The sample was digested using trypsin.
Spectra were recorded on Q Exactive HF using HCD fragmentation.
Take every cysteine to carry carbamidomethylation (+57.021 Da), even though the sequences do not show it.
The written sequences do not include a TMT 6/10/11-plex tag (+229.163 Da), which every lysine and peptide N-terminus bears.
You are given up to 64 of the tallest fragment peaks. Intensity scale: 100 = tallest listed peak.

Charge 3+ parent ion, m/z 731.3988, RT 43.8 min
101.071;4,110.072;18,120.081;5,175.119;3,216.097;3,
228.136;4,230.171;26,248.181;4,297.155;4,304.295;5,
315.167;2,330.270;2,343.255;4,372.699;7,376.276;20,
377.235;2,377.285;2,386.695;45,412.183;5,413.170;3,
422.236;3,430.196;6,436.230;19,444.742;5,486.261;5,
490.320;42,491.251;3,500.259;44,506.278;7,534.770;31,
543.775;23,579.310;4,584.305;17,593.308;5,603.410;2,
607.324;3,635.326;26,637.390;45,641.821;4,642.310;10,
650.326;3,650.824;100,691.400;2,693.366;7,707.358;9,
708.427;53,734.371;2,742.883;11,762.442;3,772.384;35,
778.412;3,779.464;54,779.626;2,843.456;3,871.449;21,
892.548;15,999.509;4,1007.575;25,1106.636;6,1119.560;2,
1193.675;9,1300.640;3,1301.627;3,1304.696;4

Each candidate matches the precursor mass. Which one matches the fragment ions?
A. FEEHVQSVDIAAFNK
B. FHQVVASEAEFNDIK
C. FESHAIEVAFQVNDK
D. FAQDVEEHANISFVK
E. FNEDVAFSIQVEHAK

Best fit: A
Totals of matched b and y ions: 24 for A, 2 for B, 5 for C, 2 for D and 2 for E.

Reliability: almost certain
Marked peaks:
| m/z | ion |
|---|---|
| 376.276 | y1 |
| 490.320 | y2 |
| 637.390 | y3 |
| 708.427 | y4 |
| 779.464 | y5 |
| 892.548 | y6 |
| 1007.575 | y7 |
| 1106.636 | y8 |
| 1193.675 | y9 |
| 377.235 | b1 |
| 506.278 | b2 |
| 635.326 | b3 |
| 772.384 | b4 |
| 386.695 | b4^2+ |
| 871.449 | b5 |
| 436.230 | b5^2+ |
| 999.509 | b6 |
| 500.259 | b6^2+ |
| 543.775 | b7^2+ |
| 593.308 | b8^2+ |
| 1300.640 | b9 |
| 650.824 | b9^2+ |
| 707.358 | b10^2+ |
| 742.883 | b11^2+ |
| 691.400 | y4-NH3 |
| 762.442 | y5-NH3 |
| 1304.696 | y10-NH3 |
| 491.251 | b6-H2O^2+ |
| 534.770 | b7-H2O^2+ |
| 584.305 | b8-H2O^2+ |
| 641.821 | b9-H2O^2+ |
| 642.310 | b9-NH3^2+ |
| 734.371 | b11-NH3^2+ |
| 607.324 | a3 |
| 843.456 | a5 |
| 216.097 | internal QS |
| 228.136 | internal VQ |
| 297.155 | internal VQS-H2O |
| 315.167 | internal VQS |
| 430.196 | internal QSVD |
| 101.071 | imm Q |
| 110.072 | imm H |
| 120.081 | imm F |
| 230.171 | whole tag |